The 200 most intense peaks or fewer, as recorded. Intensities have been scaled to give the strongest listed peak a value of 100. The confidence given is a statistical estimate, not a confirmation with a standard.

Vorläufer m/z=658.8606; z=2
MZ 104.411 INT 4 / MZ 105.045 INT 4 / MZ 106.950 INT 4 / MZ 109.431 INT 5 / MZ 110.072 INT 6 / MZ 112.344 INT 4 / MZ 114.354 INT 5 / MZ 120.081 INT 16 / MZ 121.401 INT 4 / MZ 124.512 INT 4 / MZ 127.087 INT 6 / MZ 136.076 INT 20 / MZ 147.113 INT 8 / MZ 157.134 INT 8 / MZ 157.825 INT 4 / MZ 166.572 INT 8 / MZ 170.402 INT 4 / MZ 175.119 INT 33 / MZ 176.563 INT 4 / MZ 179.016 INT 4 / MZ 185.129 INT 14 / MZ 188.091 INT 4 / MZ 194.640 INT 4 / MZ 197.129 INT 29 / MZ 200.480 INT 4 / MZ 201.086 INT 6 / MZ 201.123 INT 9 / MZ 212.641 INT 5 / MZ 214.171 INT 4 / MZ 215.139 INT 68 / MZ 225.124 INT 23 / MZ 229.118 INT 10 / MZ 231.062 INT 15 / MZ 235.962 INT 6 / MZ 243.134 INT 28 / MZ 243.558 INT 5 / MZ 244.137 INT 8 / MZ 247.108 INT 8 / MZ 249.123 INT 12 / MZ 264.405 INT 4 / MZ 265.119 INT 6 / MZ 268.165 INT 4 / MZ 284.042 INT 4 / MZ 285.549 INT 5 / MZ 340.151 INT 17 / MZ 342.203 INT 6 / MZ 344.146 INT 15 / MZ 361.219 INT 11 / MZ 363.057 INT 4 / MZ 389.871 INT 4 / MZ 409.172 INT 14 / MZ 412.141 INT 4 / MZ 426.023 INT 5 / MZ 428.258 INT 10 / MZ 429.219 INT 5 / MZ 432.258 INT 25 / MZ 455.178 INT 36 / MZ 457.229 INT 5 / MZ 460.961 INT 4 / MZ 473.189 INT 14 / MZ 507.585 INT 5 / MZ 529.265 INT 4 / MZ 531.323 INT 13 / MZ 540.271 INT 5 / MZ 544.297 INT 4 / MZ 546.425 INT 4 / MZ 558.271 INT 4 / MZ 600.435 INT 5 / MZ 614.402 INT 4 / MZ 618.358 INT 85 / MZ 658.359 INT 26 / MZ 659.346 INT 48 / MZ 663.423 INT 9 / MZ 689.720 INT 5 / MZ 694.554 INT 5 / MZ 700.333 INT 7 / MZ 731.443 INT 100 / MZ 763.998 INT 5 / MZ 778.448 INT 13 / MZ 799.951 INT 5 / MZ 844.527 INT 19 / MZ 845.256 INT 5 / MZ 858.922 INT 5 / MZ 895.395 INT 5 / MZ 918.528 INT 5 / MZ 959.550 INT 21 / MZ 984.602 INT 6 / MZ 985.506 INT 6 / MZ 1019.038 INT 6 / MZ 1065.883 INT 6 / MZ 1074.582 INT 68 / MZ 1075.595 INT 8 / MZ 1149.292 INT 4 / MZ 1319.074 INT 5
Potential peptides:
  Q(+0.98)IDDILSVASVR, confident
PTMs: deamidation on Q1 | Error: +6.3 ppm | Explained intensity: 55% | Backbone bonds with an ion: 9 of 11 | Source protein: Aldo-keto reductase family 1 member A1 (AKR1A1, P14550) | Taxon: Homo sapiens | Precursor neutral mass: 1315.707 Da | Order not fixed by the main ion series: Q1-I2, S10-V11
Peaks accounted for:
y1: 175.12
internal LS: 201.12
a2: 215.14
b2-H2O: 225.12
internal ID: 229.12
internal DD: 231.06
b2: 243.13
b2 iso1: 244.14
b3-H2O: 340.15
internal DIL: 342.20
internal IDD: 344.15
y3: 361.22
y4: 432.26
b4-H2O: 455.18
internal IDDI: 457.23
b4: 473.19
y5: 531.32
y6: 618.36
y7: 731.44
y8: 844.53
y9: 959.55
y10: 1074.58

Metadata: The sample analysed here came from Homo sapiens. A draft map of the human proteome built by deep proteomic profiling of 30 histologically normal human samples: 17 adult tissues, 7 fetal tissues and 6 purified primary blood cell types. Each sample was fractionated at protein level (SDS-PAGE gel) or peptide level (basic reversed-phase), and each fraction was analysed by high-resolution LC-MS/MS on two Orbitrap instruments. Sample details: clinical group: histologically normal; time: adult; material: kidney; extract: basic reversed-phase peptide fractionation; method: basic reversed-phase fractionation, LTQ Orbitrap Velos; fraction: 23. Digest: trypsin. Peptide fragmentation: HCD.